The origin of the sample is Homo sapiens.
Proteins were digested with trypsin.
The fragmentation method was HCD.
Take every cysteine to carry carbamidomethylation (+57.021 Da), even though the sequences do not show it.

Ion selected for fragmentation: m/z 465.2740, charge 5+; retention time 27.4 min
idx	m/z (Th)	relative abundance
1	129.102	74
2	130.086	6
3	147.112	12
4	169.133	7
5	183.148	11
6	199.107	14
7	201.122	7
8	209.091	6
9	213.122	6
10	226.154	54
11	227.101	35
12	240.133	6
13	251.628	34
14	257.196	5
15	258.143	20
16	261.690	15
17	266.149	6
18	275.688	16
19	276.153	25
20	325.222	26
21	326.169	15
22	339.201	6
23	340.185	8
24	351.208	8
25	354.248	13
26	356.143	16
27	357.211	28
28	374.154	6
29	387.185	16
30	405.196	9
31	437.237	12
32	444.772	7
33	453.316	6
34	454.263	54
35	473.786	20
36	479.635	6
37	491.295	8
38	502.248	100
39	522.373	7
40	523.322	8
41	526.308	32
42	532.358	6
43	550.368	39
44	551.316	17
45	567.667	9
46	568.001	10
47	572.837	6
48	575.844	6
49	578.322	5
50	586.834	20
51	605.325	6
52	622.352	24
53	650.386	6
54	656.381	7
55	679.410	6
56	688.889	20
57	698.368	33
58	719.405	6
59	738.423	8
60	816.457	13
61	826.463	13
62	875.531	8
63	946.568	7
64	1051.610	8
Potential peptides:
1) KVEPPAPKVPEVPKKPVPEEK, probability 99%
Matched intensity: 87%
Bonds covered: 15 of 20
Interpreted peaks: y1-H2O+ = 129.102 | y1-NH3+ = 130.086 | y1+ = 147.112 | internal EP-CO = 199.107 | internal EP-H2O = 209.091 | internal PK = 226.154 | internal EP = 227.101 | y4++ = 251.628 | internal KK = 257.196 | y2-H2O+ = 258.143 | internal PPA = 266.149 | y2+ = 276.153 | internal PKV = 325.222 | internal VEP = 326.169 | b3-H2O+ = 339.201 | b3-NH3+ = 340.185 | y9+++ = 351.208 | internal PKK = 354.248 | internal PEE = 356.143 | b3+ = 357.211 | y3-H2O+ = 387.185 | y3+ = 405.196 | b4-NH3+ = 437.237 | internal VPKK = 453.316 | b4+ = 454.263 | b9++ = 473.786 | internal PPAPK = 491.295 | y4+ = 502.248 | a5+ = 523.322 | y9++ = 526.308 | internal PKKPV = 550.368 | b5+ = 551.316 | y15+++ = 567.667 | y15+++ 13C = 568.001 | y10++ = 575.844 | b11-NH3++ = 578.322 | b11++ = 586.834 | b6-NH3+ = 605.325 | b6+ = 622.352 | internal PKVPEV = 650.386 | internal PEVPKK = 679.410 | y12++ = 688.889 | y6+ = 698.368 | b7+ = 719.405 | y13++ = 738.423 | y7+ = 826.463 | b9+ = 946.568 | y9+ = 1051.610